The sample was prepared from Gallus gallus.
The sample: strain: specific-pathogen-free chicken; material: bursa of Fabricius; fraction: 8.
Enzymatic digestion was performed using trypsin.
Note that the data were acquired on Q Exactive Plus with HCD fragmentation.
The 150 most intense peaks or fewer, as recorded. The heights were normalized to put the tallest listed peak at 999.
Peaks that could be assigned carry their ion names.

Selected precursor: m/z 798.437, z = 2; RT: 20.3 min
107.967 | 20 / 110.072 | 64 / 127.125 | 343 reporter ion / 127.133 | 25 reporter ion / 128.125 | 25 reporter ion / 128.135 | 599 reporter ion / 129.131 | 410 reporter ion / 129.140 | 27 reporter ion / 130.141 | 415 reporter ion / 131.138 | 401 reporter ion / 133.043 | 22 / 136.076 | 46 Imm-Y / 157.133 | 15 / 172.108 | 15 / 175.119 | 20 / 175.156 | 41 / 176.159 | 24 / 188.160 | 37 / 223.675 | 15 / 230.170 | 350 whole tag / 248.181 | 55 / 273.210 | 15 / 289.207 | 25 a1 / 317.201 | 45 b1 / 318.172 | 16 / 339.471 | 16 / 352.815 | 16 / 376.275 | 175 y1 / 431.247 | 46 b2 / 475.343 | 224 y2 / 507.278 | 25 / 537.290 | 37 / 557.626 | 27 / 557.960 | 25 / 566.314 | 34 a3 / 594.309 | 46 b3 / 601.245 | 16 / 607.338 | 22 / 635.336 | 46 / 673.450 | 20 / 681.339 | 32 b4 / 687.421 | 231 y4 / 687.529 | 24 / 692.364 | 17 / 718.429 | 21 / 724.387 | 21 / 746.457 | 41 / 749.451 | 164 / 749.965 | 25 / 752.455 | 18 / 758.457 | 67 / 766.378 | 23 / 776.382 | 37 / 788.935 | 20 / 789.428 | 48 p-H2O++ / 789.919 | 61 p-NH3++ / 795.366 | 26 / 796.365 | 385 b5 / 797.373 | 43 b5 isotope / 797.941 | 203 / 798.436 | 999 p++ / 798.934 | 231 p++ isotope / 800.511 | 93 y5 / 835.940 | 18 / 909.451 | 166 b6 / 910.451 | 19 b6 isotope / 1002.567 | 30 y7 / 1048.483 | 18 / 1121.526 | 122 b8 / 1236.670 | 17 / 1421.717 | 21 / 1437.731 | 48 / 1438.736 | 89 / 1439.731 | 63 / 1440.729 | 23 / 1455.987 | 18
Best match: (+229.16)-SNYSDIPDVK(+229.16) - 99%
Molecular formula: C65[13C]8H116N14[15N]2O23
Theoretical neutral mass: 1594.8608 Da
Bonds covered: 8 of 9
Source protein: Leucine rich repeat containing 8 VRAC subunit B (LOC107056693, E1BZK2)
Location: 352-361
Species: Gallus gallus
Observed mass: 1594.859 Da
Residues whose order the peaks leave open: P7-D8